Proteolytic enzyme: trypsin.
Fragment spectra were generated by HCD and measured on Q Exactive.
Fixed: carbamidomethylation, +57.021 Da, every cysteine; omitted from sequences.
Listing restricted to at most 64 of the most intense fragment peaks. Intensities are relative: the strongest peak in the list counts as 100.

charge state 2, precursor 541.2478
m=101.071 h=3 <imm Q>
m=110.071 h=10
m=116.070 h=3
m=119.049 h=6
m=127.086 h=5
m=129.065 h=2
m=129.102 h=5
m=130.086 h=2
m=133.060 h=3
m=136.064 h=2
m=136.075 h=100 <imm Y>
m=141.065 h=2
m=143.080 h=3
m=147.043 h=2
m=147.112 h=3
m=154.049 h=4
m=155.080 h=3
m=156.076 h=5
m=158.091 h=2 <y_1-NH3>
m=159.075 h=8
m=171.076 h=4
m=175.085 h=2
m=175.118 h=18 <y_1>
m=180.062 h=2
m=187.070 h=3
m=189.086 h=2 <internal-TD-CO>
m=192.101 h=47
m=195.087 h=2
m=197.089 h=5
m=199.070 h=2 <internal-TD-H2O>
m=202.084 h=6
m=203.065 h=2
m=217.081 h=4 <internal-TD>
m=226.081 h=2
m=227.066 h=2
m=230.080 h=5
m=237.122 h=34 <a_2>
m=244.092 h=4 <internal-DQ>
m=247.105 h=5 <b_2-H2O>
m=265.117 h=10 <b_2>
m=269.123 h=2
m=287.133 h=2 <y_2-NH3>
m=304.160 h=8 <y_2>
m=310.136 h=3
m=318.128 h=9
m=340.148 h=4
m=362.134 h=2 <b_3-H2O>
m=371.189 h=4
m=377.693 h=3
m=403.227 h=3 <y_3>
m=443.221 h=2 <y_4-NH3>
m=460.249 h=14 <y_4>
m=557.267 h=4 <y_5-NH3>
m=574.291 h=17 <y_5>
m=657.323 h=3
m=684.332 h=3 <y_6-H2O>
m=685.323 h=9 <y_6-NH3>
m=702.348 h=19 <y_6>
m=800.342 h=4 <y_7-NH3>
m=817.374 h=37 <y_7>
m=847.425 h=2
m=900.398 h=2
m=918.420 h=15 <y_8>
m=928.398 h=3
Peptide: YTDQNGVER
Assignment confidence: very strong
Alternatives: none close
PTMs: none
Precursor error: -2.4 ppm
Measured neutral mass: 1080.481 Da
Order not shown by the fragments: none